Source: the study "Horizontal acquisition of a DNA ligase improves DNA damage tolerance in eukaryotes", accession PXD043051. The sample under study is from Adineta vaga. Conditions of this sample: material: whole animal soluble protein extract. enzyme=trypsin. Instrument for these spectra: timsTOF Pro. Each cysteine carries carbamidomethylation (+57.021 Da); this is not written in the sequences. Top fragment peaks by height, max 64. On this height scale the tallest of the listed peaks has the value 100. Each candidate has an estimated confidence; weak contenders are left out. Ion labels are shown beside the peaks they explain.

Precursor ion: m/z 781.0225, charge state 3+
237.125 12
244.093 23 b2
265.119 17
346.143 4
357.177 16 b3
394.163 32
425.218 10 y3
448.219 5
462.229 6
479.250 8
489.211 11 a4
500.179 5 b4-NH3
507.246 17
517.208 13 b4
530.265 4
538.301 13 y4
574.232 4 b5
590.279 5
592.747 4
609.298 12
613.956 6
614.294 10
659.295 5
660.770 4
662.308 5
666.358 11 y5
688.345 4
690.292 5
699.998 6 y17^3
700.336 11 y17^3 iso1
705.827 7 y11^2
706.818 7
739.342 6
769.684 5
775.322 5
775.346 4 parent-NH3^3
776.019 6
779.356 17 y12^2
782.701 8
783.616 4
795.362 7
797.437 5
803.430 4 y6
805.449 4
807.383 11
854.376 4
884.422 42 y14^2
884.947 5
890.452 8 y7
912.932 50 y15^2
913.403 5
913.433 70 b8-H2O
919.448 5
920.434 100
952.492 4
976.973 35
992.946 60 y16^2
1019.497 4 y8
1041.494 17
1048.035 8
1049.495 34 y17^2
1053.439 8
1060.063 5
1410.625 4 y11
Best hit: DQLCGPLFDEFESHQIYSR
Confidence in the match: 99%
Modifications: only the fixed ones
Formula: C103H149N27O34S
Mass error: -1.0 ppm
Share of listed intensity explained: 50%
Bonds covered: 12 of 18
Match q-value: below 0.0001